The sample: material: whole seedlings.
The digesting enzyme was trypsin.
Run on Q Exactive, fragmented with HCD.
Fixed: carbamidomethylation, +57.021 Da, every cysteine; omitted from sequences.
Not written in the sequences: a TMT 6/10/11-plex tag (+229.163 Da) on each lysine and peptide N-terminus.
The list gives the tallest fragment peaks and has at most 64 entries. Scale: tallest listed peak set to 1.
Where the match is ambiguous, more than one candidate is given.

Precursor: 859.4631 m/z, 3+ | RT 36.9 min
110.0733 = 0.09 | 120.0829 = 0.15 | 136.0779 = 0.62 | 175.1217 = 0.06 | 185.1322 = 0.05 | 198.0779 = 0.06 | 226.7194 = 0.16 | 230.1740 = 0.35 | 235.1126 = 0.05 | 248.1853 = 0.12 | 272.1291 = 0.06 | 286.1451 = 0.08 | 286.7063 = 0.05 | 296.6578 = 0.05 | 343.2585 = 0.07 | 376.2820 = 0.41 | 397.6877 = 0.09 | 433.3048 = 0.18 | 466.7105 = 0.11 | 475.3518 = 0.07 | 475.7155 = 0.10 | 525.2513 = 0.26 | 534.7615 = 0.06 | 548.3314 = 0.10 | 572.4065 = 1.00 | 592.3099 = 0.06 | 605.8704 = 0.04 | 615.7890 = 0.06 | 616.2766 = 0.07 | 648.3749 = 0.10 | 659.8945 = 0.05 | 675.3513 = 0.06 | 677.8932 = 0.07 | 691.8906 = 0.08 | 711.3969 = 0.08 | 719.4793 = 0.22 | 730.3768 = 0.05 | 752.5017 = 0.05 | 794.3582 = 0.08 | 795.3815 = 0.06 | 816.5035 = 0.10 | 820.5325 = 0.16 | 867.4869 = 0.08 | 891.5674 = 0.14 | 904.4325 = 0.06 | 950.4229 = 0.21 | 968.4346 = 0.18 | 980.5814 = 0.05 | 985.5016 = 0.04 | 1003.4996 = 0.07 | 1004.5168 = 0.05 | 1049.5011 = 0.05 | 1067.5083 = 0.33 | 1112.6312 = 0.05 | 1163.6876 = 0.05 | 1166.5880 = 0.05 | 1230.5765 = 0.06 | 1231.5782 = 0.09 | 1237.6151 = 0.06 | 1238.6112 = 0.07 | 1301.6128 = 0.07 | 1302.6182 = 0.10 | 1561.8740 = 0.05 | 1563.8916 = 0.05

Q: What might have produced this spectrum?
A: M[Oxidation]QSSDSSVYAIGDVATFPVK, 0.99

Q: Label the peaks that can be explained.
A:
120.0829  immonium F
136.0779  immonium Y
185.1322  internal AI
230.1740  cleaved tag
235.1126  internal YA
272.1291  internal GDV
286.1451  internal IGD
286.7063  y3++
376.2820  y1
475.3518  y2
572.4065  y3
592.3099  b3
719.4793  y4
730.3768  b5-CH4SO
794.3582  b5
820.5325  y5
891.5674  y6
904.4325  b7-CH4SO
950.4229  b7-H2O
968.4346  b7
1003.4996  b8-CH4SO
1004.5168  b8-CH4SO isotope
1049.5011  b8-H2O
1067.5083  b8
1166.5880  b9-CH4SO
1230.5765  b9
1231.5782  b9 isotope
1237.6151  b10-CH4SO
1238.6112  b10-CH4SO isotope
1301.6128  b10
1302.6182  b10 isotope

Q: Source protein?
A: Monodehydroascorbate reductase 4, peroxisomal (MDAR4, Q9LK94), residues 284 to 303; number of other genes with the same peptide: 1.